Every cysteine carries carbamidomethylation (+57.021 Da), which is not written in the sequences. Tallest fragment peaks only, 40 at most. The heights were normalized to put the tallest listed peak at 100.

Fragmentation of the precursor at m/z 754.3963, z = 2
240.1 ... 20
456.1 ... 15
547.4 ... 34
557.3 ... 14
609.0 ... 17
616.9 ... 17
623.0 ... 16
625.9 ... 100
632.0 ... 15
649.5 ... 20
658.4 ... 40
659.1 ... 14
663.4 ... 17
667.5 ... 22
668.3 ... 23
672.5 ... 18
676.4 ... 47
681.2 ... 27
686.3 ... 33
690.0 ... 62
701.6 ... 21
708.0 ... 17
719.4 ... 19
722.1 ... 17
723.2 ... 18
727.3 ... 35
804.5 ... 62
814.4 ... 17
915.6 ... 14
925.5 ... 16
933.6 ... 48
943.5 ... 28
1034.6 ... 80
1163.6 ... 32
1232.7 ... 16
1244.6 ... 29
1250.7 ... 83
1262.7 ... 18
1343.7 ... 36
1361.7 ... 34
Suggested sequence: EKSETEKETSLVK, firm, 99%
Modified residues: none
Chemical formula: C63H110N16O26
Matched intensity: 71%
Bond coverage: 10 of 12
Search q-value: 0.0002
Protein match: Centrosomal protein of 170 kDa (Cep170, Q6A065)
Position in protein: 722-734
Species: Mus musculus
Observed mass: 1506.778 Da
Annotation: y11^2 = 625.9 | y11 = 1250.7 | y9 = 1034.6 | y7 = 804.5 | y12^2 = 690.0 | y8 = 933.6 | y6 = 676.4 | b12-H2O = 1343.7 | b12 = 1361.7 | y5 = 547.4 | b6-H2O = 686.3 | y10 = 1163.6 | b11-H2O = 1244.6 | b8-H2O = 943.5 | b2-H2O = 240.1 | b11 = 1262.7 | b7-H2O = 814.4 | y11-H2O^2 = 616.9 | y11-H2O = 1232.7 | b11^2 = 632.0 | b4-H2O = 456.1 | y8-H2O = 915.6 | b5-H2O = 557.3

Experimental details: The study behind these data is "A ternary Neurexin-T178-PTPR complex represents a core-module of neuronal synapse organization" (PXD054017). Species in the dataset: Mus musculus and Rattus norvegicus. The sample: material: brain membrane fraction; treatment: affinity purification with anti-GBRG2; method: Orbitrap Elite, CID top10. The protein sample was treated with trypsin for digestion. Low-resolution MS/MS; allow 0.5 m/z on fragment masses.